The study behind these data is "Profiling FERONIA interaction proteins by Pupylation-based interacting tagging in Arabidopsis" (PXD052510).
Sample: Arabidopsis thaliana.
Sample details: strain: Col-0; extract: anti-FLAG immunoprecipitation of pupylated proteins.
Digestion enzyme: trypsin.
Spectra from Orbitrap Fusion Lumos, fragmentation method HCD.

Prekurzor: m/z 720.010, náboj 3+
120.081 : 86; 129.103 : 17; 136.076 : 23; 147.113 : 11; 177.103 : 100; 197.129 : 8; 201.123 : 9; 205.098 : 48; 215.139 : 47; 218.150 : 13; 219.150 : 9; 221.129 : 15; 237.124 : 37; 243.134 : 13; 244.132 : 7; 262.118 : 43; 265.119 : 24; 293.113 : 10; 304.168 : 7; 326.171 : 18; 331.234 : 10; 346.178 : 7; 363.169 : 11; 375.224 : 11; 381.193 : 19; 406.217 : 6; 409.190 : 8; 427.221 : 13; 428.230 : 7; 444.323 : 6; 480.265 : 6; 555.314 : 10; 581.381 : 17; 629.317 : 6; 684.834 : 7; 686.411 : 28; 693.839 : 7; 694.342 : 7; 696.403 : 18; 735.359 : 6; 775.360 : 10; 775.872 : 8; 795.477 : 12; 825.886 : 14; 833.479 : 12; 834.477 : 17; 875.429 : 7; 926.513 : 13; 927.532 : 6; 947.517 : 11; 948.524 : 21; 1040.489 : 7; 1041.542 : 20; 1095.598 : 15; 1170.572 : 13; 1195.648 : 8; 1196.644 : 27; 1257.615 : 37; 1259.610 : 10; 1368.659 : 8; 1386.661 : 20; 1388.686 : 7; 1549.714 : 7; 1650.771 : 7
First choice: GFGFVTYESEDMVDHLLAK (confident)
Calculated monoisotopic mass: 2157.0089 Da
Cleavages seen: 17 of 18
Measured neutral mass: 2157.008 Da
Order not fixed by the main ion series: G1-F2
Interpreted peaks:
147.113	y1
218.150	y2
331.234	y3
444.323	y4
581.381	y5
696.403	y6
795.477	y7
926.513	y8
1041.542	y9
1170.572	y10
1257.615	y11
629.317	y11^2
1386.661	y12
693.839	y12^2
1549.714	y13
775.360	y13^2
1650.771	y14
825.886	y14^2
875.429	y15^2
205.098	b2
262.118	b3
409.190	b4
129.103	y1-18
201.123	y2-17
1368.659	y12-18
684.834	y12-18^2
177.103	a2
381.193	a4
237.124	internal TY-28
265.119	internal TY
293.113	internal YE
304.168	internal GFV
120.081	imm F
136.076	imm Y
694.342	y12^2+i